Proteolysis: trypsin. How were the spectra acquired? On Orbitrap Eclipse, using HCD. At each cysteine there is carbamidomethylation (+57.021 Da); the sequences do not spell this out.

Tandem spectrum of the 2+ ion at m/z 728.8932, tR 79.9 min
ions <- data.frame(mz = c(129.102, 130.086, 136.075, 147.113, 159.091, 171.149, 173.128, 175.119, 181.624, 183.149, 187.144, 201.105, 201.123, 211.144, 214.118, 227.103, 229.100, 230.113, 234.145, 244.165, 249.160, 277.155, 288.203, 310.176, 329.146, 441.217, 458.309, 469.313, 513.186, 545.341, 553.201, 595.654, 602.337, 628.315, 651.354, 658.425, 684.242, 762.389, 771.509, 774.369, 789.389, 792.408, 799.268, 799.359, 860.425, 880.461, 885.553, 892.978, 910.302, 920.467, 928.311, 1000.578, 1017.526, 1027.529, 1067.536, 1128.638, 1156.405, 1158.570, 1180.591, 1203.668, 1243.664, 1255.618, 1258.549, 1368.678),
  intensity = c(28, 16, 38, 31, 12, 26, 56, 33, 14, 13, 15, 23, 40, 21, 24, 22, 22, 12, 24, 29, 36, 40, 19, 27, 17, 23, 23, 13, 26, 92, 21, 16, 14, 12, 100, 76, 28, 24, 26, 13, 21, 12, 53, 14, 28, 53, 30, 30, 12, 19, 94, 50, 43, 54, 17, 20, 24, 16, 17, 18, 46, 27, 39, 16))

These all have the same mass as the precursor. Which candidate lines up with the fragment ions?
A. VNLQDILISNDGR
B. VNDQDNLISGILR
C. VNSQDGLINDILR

VNDQDNLISGILR (B).

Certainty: confident, 99%
Peaks accounted for: y5 at 545.34 | y6 at 658.43 | y9 at 1000.58 | y11 at 1243.66 | y1 at 175.12 | y8 at 885.55 | y7 at 771.51 | b2 at 214.12 | y4 at 458.31 | y10 at 1128.64 | y2 at 288.20 | b3 at 329.15 | b7 at 799.36